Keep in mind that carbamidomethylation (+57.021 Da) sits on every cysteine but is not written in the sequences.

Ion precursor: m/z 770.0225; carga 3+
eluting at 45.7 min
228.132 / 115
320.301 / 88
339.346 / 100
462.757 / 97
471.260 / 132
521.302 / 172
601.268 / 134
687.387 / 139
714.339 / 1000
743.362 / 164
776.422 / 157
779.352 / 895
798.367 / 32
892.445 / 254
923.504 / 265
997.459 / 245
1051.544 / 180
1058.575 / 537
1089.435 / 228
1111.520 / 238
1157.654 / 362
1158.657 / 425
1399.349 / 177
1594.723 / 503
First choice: ERGEEIPWNM[+15.9949]GTLPEYQDK
Match confidence: probable
Calculated monoisotopic mass: 2307.0478 Da | Precursor mass error: -0.9 ppm | Explained intensity: 49% | Cleavages seen: 6 of 18 | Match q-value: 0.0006 | Protein match: LD24657p (DmP29, Q9W0X3) | Residues: 207-225 | Observed mass: 2307.046 Da
Fragment matches:
601.268 → b5
714.339 → b6
779.352 → y6
892.445 → y7
997.459 → b8
1111.520 → b9
1594.723 → y13

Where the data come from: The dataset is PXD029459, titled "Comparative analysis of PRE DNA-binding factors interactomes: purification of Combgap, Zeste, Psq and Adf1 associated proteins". This one is from Drosophila melanogaster. Sample conditions: strain: S2 cells; material: nuclear extract; extract: immunoprecipitation eluate. Digestion protease: trypsin. The experiment used Orbitrap Fusion Lumos as its mass spectrometer.